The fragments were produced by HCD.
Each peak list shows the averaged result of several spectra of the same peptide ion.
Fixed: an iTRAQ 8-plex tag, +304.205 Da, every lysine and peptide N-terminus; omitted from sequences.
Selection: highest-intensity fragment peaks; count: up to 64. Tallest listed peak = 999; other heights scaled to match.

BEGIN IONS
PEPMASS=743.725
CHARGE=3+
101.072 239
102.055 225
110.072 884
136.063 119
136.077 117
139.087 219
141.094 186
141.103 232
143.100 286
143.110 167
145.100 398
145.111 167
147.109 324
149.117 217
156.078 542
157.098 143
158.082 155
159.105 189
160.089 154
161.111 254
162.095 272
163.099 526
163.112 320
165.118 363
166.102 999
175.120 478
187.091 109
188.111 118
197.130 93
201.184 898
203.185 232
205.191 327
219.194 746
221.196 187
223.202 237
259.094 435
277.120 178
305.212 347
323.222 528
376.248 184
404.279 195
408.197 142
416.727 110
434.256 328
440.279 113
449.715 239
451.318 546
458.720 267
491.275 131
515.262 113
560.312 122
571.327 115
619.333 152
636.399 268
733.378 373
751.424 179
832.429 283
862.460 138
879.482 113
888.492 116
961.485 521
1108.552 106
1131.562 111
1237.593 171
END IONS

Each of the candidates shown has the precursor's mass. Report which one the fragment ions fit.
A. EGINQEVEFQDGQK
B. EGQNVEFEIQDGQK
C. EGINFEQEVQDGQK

The peptide is EGQNVEFEIQDGQK (B).

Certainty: 0.99
Ions assigned: 101.072 imm Q, 102.055 imm E, 305.212 tag ion, 434.256 b1, 451.318 y1, 491.275 b2, 619.333 b3, 636.399 y3, 733.378 b4, 751.424 y4, 862.460 y5-NH3, 879.482 y5, 961.485 b6, 1108.552 b7, 1237.593 b8